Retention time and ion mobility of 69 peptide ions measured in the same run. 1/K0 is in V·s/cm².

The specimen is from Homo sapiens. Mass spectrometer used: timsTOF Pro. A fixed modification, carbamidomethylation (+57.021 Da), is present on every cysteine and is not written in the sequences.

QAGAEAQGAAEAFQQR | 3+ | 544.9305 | 36.3 min | 0.860
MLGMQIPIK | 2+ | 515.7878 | 64.5 min | 0.845
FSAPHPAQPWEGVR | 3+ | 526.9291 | 46.8 min | 0.770
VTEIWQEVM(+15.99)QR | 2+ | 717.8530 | 56.0 min | 0.983
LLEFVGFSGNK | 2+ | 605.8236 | 67.6 min | 0.917
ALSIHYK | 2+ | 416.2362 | 24.5 min | 0.791
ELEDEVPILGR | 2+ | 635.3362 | 65.3 min | 0.930
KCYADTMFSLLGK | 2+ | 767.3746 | 68.3 min | 1.041
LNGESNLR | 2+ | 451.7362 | 17.6 min | 0.828
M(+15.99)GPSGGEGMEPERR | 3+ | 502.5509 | 18.9 min | 0.800
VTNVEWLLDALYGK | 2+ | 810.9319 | 102.0 min | 1.048
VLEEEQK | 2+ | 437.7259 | 12.2 min | 0.802
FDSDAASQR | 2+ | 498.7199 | 17.1 min | 0.821
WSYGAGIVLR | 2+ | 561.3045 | 61.5 min | 0.897
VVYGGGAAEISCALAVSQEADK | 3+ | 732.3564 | 69.7 min | 0.970
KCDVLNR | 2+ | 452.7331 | 7.4 min | 0.795
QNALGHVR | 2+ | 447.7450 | 4.9 min | 0.810
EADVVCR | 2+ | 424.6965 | 15.7 min | 0.768
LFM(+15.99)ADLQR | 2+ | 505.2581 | 49.0 min | 0.865
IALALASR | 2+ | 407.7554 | 43.2 min | 0.779
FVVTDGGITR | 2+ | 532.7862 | 44.3 min | 0.847
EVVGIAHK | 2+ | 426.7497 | 17.1 min | 0.800
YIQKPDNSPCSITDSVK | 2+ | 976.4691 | 38.1 min | 1.149
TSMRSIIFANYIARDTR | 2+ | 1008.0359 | 63.5 min | 1.189
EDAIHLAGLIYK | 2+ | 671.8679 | 64.0 min | 0.992
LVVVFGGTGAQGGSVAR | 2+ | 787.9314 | 55.5 min | 1.033
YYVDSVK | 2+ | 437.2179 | 28.1 min | 0.815
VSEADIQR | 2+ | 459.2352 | 22.6 min | 0.802
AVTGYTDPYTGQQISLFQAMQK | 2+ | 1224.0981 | 79.9 min | 1.281
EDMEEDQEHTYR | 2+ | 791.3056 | 22.6 min | 0.977
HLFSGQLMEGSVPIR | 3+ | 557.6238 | 61.4 min | 0.882
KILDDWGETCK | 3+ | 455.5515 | 39.1 min | 0.770
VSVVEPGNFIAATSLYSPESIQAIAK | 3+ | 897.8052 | 96.4 min | 1.122
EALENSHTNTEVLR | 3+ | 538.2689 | 30.5 min | 0.809
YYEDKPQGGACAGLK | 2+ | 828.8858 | 26.8 min | 1.049
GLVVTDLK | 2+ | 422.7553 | 44.3 min | 0.800
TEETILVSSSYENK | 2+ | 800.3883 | 45.5 min | 1.035
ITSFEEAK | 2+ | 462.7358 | 26.2 min | 0.802
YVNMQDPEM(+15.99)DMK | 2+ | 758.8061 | 38.6 min | 0.998
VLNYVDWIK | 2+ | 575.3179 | 70.9 min | 0.901
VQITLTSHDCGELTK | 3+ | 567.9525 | 42.8 min | 0.830
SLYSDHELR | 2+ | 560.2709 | 28.6 min | 0.907
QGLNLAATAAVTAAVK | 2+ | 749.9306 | 65.6 min | 1.045
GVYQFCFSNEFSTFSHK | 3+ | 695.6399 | 73.1 min | 0.920
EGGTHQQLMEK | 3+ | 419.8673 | 13.8 min | 0.763
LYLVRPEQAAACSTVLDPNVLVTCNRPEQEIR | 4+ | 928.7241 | 73.3 min | 1.087
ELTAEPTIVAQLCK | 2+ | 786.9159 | 65.9 min | 1.039
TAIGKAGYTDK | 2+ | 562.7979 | 16.3 min | 0.906
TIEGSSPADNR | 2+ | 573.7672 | 17.8 min | 0.871
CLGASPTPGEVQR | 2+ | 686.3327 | 32.0 min | 0.930
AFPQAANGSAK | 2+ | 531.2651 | 21.2 min | 0.842
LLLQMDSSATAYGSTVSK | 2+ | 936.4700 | 62.3 min | 1.157
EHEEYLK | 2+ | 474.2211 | 12.1 min | 0.826
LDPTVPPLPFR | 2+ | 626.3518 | 74.4 min | 0.912
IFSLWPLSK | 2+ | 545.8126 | 84.8 min | 0.874
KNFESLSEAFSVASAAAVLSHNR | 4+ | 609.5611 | 78.4 min | 0.882
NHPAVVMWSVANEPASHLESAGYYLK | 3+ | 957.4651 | 71.8 min | 1.045
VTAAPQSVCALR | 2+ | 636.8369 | 38.1 min | 0.930
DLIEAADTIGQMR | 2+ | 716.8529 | 71.5 min | 0.992
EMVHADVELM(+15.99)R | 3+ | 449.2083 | 37.6 min | 0.785
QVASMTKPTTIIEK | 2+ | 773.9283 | 37.9 min | 1.027
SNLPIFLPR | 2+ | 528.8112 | 68.9 min | 0.851
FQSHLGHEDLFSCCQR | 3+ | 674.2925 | 41.2 min | 0.870
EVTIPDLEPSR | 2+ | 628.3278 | 57.2 min | 0.899
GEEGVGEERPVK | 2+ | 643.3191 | 18.8 min | 0.930
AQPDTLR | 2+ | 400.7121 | 14.2 min | 0.758
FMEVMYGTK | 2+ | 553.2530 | 48.8 min | 0.892
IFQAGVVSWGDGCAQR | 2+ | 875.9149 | 60.5 min | 1.068
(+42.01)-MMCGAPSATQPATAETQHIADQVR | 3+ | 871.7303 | 63.6 min | 1.070